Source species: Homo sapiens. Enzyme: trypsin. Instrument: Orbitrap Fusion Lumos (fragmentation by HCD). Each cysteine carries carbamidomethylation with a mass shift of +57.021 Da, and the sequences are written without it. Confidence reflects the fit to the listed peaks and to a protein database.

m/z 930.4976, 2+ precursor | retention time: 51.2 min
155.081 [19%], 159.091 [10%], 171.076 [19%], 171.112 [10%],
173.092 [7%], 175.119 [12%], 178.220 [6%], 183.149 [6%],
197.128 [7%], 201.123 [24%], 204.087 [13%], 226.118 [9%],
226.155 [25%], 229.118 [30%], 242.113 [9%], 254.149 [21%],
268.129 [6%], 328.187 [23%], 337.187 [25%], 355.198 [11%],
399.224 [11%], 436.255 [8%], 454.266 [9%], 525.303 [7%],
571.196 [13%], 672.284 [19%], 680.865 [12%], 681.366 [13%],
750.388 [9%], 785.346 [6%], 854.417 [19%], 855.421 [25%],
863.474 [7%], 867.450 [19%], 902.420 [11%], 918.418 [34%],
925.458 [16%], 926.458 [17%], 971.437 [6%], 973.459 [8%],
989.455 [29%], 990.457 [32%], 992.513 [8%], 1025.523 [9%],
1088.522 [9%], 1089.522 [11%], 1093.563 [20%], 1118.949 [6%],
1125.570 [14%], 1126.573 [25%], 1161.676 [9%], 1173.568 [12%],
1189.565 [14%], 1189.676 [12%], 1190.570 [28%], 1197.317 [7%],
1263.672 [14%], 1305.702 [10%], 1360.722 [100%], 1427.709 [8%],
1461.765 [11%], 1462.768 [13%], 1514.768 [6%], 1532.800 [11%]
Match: DLVATPGLTELNLAYNR (99%)
Modified residues: none
Molecular formula: C82H134N22O27
Monoisotopic mass: 1858.9789 Da
Matched intensity: 33%
Observed mass: 1858.981 Da
Peak identities: {"y1": 175.119, "a2": 201.123, "b2": 229.118, "b3": 328.187, "b4": 399.224, "y12++": 680.865, "y12++ isotope": 681.366, "y6": 750.388, "y7": 863.474, "y8": 992.513, "y9": 1093.563, "y11": 1263.672, "y12": 1360.722, "y13": 1461.765, "y13 isotope": 1462.768, "y14": 1532.800}